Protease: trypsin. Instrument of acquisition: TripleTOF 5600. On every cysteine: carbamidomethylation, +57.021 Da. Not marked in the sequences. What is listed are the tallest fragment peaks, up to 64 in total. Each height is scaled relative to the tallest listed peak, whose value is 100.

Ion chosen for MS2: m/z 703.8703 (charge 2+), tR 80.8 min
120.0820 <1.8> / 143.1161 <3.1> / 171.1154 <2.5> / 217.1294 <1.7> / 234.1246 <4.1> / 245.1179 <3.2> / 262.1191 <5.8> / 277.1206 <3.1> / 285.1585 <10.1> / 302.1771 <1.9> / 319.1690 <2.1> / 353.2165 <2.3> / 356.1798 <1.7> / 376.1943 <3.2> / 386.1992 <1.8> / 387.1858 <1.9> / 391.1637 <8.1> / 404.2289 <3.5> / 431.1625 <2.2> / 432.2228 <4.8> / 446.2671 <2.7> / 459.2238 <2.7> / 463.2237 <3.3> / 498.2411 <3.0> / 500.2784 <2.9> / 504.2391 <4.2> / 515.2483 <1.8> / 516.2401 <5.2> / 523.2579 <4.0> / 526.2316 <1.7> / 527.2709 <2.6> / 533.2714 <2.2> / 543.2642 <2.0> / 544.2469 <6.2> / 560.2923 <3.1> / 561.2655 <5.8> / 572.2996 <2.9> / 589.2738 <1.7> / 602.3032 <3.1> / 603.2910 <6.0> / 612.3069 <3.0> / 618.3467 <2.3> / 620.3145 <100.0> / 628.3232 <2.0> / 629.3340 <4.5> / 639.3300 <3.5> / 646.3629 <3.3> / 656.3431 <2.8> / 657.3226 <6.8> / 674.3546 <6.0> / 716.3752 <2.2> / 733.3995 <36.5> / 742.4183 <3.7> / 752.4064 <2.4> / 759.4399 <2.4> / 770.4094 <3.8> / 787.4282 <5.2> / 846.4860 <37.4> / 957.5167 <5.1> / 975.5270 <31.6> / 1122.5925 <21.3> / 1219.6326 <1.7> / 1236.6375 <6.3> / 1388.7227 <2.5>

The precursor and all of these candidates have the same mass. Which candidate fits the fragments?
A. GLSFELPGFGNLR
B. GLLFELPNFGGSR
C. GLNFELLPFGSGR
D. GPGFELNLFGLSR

Answer: C, GLNFELLPFGSGR. Count of matched b and y ions: 2 for A, 5 for B, 15 for C and 0 for D.

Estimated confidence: 99%
Peak assignments:
| m/z | ion |
|---|---|
| 620.31 | y6 |
| 846.49 | y8 |
| 733.40 | y7 |
| 975.53 | y9 |
| 1122.59 | y10 |
| 285.16 | b3 |
| 391.16 | internal NFE |
| 657.32 | b6-NH3 |
| 1236.64 | y11 |
| 544.25 | b5-NH3 |
| 603.29 | y6-NH3 |
| 674.35 | b6 |
| 262.12 | internal NF |
| 561.27 | b5 |
| 787.43 | b7 |
| 957.52 | y9-H2O |
| 432.22 | b4 |
| 234.12 | internal NF-CO |
| 523.26 | y5 |
| 770.41 | b7-NH3 |
| 404.23 | a4 |
| 376.19 | y4 |
| 602.30 | y6-H2O |
| 143.12 | a2 |
| 277.12 | internal FE |
| 656.34 | b6-H2O |
| 171.12 | b2 |
| 759.44 | a7 |
| 716.38 | y7-NH3 |
| 533.27 | a5 |
| 319.17 | y3 |
| 543.26 | b5-H2O |
| 120.08 | immonium F |
| 1219.63 | y11-NH3 |